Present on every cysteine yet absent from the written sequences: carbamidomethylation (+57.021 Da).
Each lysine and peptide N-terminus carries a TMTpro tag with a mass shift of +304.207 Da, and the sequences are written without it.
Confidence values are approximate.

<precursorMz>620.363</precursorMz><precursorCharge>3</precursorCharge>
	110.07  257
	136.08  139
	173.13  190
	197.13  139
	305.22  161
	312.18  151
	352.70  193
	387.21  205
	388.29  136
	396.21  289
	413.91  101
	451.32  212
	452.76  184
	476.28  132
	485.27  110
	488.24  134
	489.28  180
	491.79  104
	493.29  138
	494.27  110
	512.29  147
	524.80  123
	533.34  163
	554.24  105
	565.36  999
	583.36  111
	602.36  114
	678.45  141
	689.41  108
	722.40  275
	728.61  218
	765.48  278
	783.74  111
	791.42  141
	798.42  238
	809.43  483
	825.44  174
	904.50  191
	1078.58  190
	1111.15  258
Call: TSQTSLTASINK
How sure: confident
Formula: C67[13C]14H141N17[15N]4O27 | Theoretical neutral mass: 1858.0657 Da | Matched intensity: 39% | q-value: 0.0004 | Protein match: Soluble lamin-associated protein of 75 kDa (FAM169A, Q9Y6X4) | Position in protein: 357-368 | Precursor neutral mass: 1858.067 Da | Stretches of unproven order: T1-S2, Q3-T4, L6-A8
Ion assignments:
451.32 → y1
565.36 → y2
678.45 → y3
765.48 → y4
493.29 → b2
722.40 → b4
809.43 → b5
791.42 → b5-H2O
904.50 → b6-H2O
305.22 → whole tag

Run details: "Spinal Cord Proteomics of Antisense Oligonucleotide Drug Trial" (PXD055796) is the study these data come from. organism=Homo sapiens. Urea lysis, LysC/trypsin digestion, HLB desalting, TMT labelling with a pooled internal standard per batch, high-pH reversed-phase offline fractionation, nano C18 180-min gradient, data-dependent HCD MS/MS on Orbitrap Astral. Conditions of this sample: run type: fraction series; material: spinal cord tissue; extract: high-pH reversed-phase peptide fraction; fraction: 05. The peptides result from digestion with trypsin. Acquisition details: instrument Orbitrap Astral, fragmentation HCD.